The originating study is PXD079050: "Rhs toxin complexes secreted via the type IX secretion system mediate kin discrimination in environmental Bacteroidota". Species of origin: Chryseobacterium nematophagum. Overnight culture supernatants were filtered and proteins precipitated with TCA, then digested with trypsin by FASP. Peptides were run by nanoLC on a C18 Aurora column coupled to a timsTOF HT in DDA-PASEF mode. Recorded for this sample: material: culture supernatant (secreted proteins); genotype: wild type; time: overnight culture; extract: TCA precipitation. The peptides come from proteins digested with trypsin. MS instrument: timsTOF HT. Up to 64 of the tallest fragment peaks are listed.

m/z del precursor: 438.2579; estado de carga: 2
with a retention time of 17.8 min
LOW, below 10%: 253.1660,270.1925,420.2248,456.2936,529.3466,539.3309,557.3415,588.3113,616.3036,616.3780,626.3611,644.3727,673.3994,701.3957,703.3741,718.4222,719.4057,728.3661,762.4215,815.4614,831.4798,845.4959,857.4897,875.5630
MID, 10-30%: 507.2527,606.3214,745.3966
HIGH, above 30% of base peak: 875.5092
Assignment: LRVSTSGR
Assignment confidence: 99%
Modifications: none
Bonds covered: 7 of 7
From protein: Uncharacterized protein (D1632_06705, A0A3M7L999)
Protein positions: 141-148
Assigned peaks: precursor (875.5092); y6 (606.3214); y5 (507.2527); y7-NH3 (745.3966); b7 (701.3957); b2-NH3 (253.1660); b6 (644.3727); a7 (673.3994); a6 (616.3780); b5 (557.3415); y7 (762.4215); a5 (529.3466); y4 (420.2248); b5-H2O (539.3309); y6-H2O (588.3113); b2 (270.1925); b4 (456.2936); b6-H2O (626.3611)